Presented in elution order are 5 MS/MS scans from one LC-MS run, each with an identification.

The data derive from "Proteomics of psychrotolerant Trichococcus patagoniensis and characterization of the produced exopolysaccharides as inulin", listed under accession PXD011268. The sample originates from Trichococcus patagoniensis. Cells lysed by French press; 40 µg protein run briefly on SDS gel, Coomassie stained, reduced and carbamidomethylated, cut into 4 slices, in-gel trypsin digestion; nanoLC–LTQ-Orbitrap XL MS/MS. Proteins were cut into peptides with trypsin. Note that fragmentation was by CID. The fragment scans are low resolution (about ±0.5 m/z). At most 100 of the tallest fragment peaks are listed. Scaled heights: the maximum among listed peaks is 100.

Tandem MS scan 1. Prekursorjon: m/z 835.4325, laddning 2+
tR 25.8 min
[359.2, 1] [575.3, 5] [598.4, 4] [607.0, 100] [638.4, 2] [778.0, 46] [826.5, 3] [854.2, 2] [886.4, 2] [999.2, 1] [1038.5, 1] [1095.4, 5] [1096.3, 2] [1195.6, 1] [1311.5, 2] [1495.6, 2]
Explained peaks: 359.2 y3; 575.3 y5; 607.0 y11++; 778.0 y15++; 826.5 p-H2O++; 1095.4 b11; 1096.3 b11 isotope; 1195.6 y11-NH3; 1311.5 b13; 1495.6 b15
Shortlist:
* DGGIDPVIGRDSEIAR, 90%
Modified residues: none | Error: +4.4 ppm | Bonds covered: 5 of 15 | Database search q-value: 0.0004 | Protein: ATP-dependent Clp protease ATP-binding subunit ClpE (C8U37_10190, A0A2T5IR01) | Precursor neutral mass: 1668.850 Da

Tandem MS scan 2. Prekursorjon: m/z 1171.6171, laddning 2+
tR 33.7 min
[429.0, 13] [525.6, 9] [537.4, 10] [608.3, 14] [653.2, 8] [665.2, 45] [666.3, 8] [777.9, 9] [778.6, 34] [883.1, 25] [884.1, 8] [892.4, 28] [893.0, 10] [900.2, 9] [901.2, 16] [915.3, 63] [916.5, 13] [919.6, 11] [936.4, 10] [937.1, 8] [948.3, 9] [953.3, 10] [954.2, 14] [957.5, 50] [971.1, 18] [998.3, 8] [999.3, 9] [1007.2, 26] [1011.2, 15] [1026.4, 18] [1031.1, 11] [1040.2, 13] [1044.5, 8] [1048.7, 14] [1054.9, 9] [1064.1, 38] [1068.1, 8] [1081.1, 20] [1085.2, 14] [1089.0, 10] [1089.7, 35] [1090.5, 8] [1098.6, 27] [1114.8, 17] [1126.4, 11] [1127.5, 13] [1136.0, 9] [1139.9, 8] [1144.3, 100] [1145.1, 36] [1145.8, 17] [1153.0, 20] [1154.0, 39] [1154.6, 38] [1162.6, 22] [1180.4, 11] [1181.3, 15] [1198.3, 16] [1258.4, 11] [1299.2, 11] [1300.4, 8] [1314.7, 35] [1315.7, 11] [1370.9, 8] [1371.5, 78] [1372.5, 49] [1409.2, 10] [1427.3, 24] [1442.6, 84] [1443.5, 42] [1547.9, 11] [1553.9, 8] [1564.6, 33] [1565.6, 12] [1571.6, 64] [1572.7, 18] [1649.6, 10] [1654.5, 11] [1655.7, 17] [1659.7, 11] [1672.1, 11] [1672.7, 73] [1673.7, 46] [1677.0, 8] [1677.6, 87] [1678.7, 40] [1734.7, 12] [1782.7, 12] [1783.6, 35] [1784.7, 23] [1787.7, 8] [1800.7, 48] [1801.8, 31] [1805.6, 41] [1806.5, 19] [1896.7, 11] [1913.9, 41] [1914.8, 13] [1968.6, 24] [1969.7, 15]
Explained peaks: 429.0 b4; 608.3 y5; 653.2 b6-NH3; 665.2 y6; 666.3 y6 isotope; 883.1 b8-NH3; 884.1 b8-NH3 isotope; 900.2 b8; 915.3 y8; 916.5 y8 isotope; 953.3 b9-H2O; 954.2 b9-NH3; 957.5 y18++; 971.1 b9; 1011.2 b10-NH3; 1026.4 y9-NH3; 1064.1 y20++; 1085.2 b11; 1098.6 b21++; 1126.4 y10-H2O; 1144.3 y10; 1145.1 y10 isotope; 1162.6 p-H2O++; 1180.4 b12-H2O; 1181.3 b12-NH3; 1198.3 b12; 1314.7 y12; 1315.7 y12 isotope; 1371.5 y13; 1372.5 y13 isotope; 1442.6 y14; 1443.5 y14 isotope; 1553.9 y15-H2O; 1564.6 b15; 1565.6 b15 isotope; 1571.6 y15; 1572.7 y15 isotope; 1655.7 y16-NH3; 1659.7 b16-H2O; 1672.7 y16; 1673.7 y16 isotope; 1677.6 b16; 1678.7 b16 isotope; 1734.7 b17; 1782.7 y17-H2O; 1787.7 b18-H2O; 1800.7 y17; 1801.8 y17 isotope; 1805.6 b18; 1806.5 b18 isotope; 1896.7 y18-NH3; 1913.9 y18; 1914.8 y18 isotope; 1968.6 b19; 1969.7 b19 isotope
Shortlist:
* NTNVIQTEAGGITQHIGAYQVK, 99%
Modified residues: none | Error: +7.3 ppm | Bonds covered: 17 of 21 | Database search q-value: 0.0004 | Protein: Translation initiation factor IF-2 (infB, A0A2T5IKA0) | Precursor neutral mass: 2341.220 Da

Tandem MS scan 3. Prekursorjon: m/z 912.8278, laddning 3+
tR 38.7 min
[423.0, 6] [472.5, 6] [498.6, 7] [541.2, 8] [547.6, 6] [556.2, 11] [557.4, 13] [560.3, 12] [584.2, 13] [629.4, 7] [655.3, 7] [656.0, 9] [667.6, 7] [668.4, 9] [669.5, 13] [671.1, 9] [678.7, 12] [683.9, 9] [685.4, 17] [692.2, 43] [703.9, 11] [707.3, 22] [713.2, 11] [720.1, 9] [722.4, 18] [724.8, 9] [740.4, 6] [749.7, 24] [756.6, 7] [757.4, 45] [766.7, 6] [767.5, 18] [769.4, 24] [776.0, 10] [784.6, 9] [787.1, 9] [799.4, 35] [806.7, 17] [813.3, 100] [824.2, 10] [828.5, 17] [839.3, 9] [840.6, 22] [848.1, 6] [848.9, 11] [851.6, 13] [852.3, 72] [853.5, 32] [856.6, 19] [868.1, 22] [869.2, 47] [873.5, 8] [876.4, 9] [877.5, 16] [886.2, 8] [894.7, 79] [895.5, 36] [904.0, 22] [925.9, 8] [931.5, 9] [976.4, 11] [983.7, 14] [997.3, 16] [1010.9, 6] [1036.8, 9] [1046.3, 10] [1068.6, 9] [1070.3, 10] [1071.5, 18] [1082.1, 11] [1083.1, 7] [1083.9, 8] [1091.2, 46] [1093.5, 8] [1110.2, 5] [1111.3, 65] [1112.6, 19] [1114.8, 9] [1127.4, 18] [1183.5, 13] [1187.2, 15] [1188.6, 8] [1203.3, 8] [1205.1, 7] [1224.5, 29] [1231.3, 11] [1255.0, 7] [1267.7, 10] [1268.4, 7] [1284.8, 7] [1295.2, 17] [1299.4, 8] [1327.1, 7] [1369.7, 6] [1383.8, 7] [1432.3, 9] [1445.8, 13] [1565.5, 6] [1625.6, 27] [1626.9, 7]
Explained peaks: 556.2 y5; 655.3 y6; 692.2 b14++; 757.4 b15++; 813.3 b16++; 869.2 y16++; 997.3 y9-NH3; 1091.2 b21++; 1093.5 y10-H2O; 1111.3 y10; 1187.2 b23-H2O++; 1224.5 y11; 1231.3 b24++; 1625.6 b16
Shortlist:
* VSQGLMVARGDLGVEIPTEEVPIAQK, 99%
Modified residues: none | Error: +3.2 ppm | Bonds covered: 7 of 25 | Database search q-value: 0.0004 | Protein: Pyruvate kinase (C8U37_10753, A0A2T5ILI6) | Precursor neutral mass: 2735.462 Da

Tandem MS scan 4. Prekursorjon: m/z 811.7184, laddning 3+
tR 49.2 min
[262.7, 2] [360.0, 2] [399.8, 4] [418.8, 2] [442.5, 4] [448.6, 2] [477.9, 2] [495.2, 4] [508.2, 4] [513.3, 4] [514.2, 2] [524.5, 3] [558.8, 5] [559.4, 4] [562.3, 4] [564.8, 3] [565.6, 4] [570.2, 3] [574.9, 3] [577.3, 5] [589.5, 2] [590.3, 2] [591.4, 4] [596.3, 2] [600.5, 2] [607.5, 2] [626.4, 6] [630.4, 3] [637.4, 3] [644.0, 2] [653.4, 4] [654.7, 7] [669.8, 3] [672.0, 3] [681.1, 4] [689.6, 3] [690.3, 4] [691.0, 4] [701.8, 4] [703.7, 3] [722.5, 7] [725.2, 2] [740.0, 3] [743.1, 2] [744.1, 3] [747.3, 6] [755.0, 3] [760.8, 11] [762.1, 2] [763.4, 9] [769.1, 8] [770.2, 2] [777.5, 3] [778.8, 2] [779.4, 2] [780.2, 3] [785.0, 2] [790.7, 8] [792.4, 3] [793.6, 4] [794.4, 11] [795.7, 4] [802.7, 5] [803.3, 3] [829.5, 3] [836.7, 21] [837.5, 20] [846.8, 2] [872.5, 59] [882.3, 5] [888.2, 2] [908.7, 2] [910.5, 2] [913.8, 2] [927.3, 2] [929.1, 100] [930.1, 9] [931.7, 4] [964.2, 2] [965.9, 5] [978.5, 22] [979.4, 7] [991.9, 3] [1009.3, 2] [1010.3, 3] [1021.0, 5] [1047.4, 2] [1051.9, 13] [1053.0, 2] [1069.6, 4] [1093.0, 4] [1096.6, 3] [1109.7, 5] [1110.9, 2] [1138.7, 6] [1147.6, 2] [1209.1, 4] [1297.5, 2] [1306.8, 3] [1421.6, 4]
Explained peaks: 577.3 b6; 591.4 y11++; 690.3 b7; 760.8 b15-H2O++ or b15-NH3++; 763.4 y21-H2O+++ or y21-NH3+++; 836.7 y15++; 872.5 y16++; 929.1 y17++; 978.5 y18++; 1051.9 y19++; 1109.7 y20++
Shortlist:
* GASDM[+15.9949]VLADDNFATIVHAVEEGR, 99%
Modified residues: oxidation on M5 | Error: +2.3 ppm | Bonds covered: 7 of 22 | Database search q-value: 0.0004 | Protein: P-type Ca(2+) transporter (C8U37_10563, A0A2T5IMW7) | Precursor neutral mass: 2432.133 Da

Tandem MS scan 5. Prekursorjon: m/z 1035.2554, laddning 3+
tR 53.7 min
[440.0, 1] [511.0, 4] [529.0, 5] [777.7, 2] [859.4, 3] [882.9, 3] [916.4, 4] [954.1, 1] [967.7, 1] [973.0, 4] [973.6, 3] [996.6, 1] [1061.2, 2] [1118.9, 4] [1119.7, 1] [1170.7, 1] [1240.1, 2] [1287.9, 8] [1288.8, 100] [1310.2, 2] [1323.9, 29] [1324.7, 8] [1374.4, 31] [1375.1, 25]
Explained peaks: 859.4 y24+++; 882.9 y25+++; 973.6 y28+++; 1118.9 y21++; 1323.9 y25++; 1374.4 y26++
Shortlist:
* DAGLTAPEIDEIILVGGSTRIPAVIEAVRK, 90%
Modified residues: none | Error: +5.0 ppm | Bonds covered: 5 of 29 | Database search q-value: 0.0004 | Protein: Chaperone protein DnaK (dnaK, A0A2T5ILN3) | Precursor neutral mass: 3102.744 Da